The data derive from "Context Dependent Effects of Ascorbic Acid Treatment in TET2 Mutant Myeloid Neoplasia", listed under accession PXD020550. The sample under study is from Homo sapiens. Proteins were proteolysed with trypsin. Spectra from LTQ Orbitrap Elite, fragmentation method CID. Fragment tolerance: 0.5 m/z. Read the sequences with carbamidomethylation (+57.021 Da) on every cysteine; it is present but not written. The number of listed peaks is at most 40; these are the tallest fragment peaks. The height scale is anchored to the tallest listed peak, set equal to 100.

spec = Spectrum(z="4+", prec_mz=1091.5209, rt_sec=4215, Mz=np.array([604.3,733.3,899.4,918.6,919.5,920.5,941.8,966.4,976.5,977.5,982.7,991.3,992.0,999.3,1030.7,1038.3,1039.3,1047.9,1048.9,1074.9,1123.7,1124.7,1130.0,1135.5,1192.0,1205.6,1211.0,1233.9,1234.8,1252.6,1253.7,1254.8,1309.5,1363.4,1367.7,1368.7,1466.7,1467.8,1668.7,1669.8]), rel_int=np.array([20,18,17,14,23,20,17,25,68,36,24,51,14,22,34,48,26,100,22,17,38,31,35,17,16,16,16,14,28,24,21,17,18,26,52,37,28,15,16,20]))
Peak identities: 604.3 y5, 733.3 y6 +E, 919.5 y8 +SV, 976.5 y9 +G, 1123.7 y10 +F, 1252.6 y11 +E, 1367.7 y12 +D, 1466.7 y13 +V, 1668.7 y15 +SD, 1135.5 y20²⁺, 1309.5 y23²⁺ +HVL, 941.8 b16²⁺, 991.3 b17²⁺ +V, 1047.9 b18²⁺ +L, 966.4 b25³⁺, 999.3 b26³⁺ +V, 1130.0 b29³⁺ +DEF, 1363.4 b36³⁺, 977.5 y9+i, 1124.7 y10+i, 1253.7 y11+i, 1368.7 y12+i, 1467.8 y13+i, 1669.8 y15+i
Match: EDNREFGGKPEDEQLHVLPLYKVSDVDEFGSVEAQEEK as its M+1 isotope [85%] / other [15%]
Modified residues: none; Molecular formula: C190H289N49O69; From protein: Methylcytosine dioxygenase TET2 (TET2, Q6N021); Protein positions: 1401-1438